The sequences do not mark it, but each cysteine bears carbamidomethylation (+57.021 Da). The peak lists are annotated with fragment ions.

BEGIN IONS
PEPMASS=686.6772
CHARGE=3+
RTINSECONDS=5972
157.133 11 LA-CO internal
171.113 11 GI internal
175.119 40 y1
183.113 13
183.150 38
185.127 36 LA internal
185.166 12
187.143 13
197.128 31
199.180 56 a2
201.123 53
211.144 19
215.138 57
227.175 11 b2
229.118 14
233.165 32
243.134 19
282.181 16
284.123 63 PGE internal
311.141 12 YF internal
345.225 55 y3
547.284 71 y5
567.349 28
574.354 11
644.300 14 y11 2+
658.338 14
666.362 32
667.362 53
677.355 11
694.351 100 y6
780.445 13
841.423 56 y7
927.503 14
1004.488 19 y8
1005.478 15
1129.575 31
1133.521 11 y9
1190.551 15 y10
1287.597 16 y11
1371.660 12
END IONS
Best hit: LLAATTEAPGEYFFSDGIR 0.99
Modifications: none
Elemental formula: C94H140N22O30
Theoretical neutral mass: 2057.0106 Da
Species: Homo sapiens
Measured neutral mass: 2057.010 Da
Order taken from the database: A3-A8, S15-D16, G17-I18

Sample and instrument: Material from Homo sapiens was analysed. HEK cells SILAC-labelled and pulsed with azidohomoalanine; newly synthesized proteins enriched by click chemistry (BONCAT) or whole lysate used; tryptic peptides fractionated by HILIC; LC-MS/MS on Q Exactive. The sample: material: cultured cells; fraction: HILIC fraction 7. Tandem mass spectra were obtained by HCD.